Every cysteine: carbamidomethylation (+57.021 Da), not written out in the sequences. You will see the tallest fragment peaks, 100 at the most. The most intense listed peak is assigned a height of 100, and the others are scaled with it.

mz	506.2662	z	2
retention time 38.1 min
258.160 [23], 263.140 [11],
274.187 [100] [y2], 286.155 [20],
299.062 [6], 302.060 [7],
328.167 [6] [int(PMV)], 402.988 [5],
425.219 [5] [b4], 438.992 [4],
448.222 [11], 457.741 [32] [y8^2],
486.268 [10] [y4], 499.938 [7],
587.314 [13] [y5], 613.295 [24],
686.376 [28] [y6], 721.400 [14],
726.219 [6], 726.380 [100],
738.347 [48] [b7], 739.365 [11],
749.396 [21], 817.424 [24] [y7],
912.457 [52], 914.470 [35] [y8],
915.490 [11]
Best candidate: PPMVTPDVR
Posterior probability: 99%
Modifications: none; Theoretical neutral mass: 1010.5219 Da; Precursor error: -4.0 ppm; Explained intensity: 48%; Backbone bonds with an ion: 6 of 8; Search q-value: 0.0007; Measured neutral mass: 1010.518 Da; Specificity: one end was not made by the enzyme; Order not fixed by the main ion series: P6-D7, V8-R9

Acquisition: Derived from Myxococcus xanthus. Peptides were produced with trypsin as the protease. MS/MS on Orbitrap Exploris 480, fragmentation by HCD.